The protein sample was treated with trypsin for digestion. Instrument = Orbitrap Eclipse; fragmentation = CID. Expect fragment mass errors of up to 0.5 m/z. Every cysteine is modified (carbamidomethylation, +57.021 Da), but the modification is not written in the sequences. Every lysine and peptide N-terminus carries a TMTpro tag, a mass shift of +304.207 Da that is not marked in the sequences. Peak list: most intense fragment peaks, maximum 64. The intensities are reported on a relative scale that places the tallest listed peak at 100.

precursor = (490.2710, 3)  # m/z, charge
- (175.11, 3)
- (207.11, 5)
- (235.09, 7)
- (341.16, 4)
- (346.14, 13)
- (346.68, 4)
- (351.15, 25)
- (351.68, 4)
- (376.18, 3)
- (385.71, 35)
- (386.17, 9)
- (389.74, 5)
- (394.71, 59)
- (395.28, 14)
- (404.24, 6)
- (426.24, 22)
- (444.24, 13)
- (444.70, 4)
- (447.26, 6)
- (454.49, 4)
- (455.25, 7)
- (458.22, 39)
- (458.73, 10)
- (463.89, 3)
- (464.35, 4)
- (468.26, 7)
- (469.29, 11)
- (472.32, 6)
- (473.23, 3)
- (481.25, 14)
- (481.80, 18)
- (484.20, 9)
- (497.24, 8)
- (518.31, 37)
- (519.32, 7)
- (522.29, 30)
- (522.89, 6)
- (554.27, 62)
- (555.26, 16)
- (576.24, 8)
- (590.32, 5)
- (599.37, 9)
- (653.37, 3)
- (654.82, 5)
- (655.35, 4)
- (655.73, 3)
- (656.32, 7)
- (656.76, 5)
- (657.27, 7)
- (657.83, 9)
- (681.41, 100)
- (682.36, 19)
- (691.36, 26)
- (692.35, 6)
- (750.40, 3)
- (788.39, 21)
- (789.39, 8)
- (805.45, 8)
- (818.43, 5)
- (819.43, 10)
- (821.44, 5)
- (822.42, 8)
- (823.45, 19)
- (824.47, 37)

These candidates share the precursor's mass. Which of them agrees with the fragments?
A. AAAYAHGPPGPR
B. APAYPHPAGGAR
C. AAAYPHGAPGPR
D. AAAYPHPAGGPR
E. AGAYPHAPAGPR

AAAYPHGAPGPR (C).

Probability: 99%
Peaks accounted for: 175.11 -> y1, 426.24 -> y4, 497.24 -> y5, 554.27 -> y6, 691.36 -> y7, 346.14 -> y7++, 788.39 -> y8, 394.71 -> y8++, 376.18 -> b1, 447.26 -> b2, 518.31 -> b3, 681.41 -> b4, 458.22 -> b6++, 522.29 -> b8++, 599.37 -> b10++, 519.32 -> b3 M+1, 555.26 -> y6 M+1, 682.36 -> b4 M+1, 692.35 -> y7 M+1, 789.39 -> y8 M+1